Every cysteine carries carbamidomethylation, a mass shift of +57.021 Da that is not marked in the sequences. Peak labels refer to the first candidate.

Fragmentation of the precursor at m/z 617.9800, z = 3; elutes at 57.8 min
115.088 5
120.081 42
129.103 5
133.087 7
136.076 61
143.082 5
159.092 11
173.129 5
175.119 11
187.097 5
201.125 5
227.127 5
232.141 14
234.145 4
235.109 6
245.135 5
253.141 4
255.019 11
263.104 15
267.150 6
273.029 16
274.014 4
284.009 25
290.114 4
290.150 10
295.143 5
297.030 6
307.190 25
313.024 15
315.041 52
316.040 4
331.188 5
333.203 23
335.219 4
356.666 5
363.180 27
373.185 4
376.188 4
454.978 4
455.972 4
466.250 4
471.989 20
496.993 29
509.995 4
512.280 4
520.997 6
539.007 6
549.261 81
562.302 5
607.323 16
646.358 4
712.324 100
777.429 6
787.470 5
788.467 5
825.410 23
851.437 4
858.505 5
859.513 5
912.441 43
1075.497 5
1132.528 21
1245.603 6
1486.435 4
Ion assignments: 712.324: y5; 549.261: y4; 136.076: Imm-Y; 912.441: y7; 120.081: Imm-F; 363.180: y3; 825.410: y6; 1132.528: y9; 607.323: b6; 232.141: y2; 175.119: y1; 159.092: Imm-W; 290.150: b3; 267.150: internal FF-CO; 777.429: b8; 1245.603: y10; 115.088: a2; 173.129: internal SL-CO; 201.125: internal SL; 356.666: y5++; 1075.497: y8; 295.143: internal FF; 143.082: b2
Best hit: AAFFGLLGYSLYWMGR - 99%
Modifications: none
Elemental formula: C91H126N20O20S
Calculated monoisotopic mass: 1850.9178 Da
Precursor mass error: +0.2 ppm
Matched intensity: 58%
Species: Homo sapiens

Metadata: Source species: Homo sapiens. The sample was digested using trypsin. Fragmentation was done with HCD.